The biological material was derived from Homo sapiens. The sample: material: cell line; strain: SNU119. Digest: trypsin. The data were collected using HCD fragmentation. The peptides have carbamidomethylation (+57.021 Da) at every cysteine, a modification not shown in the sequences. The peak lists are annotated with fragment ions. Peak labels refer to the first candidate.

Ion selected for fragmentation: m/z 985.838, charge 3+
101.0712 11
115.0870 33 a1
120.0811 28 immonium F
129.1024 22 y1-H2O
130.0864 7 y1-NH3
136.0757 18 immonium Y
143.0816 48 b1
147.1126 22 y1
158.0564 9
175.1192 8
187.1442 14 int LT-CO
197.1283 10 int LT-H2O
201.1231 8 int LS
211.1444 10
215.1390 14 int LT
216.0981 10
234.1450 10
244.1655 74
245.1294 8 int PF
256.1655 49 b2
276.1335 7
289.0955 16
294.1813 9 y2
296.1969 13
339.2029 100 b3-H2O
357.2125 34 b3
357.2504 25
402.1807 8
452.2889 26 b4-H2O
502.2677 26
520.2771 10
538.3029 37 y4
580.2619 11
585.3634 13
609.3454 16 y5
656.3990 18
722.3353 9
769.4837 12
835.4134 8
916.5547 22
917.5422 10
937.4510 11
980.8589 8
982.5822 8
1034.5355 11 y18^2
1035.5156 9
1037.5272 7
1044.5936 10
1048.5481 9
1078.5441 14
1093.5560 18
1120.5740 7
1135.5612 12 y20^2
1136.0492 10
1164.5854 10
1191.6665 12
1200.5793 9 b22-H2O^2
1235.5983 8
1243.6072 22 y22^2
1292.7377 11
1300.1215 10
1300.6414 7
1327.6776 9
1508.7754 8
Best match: [+43.0058]-VLTLSEDSPYETLHSFISNAVAPFFK [0.90]
Formula: C137H203N31O42 | Theoretical neutral mass: 2954.4702 Da | Explained intensity: 51% | Cleavages seen: 10 of 25 | Observed mass: 2954.492 Da | Order not shown by the fragments: S5-E6, D7-S8, P9-V21, P23-F24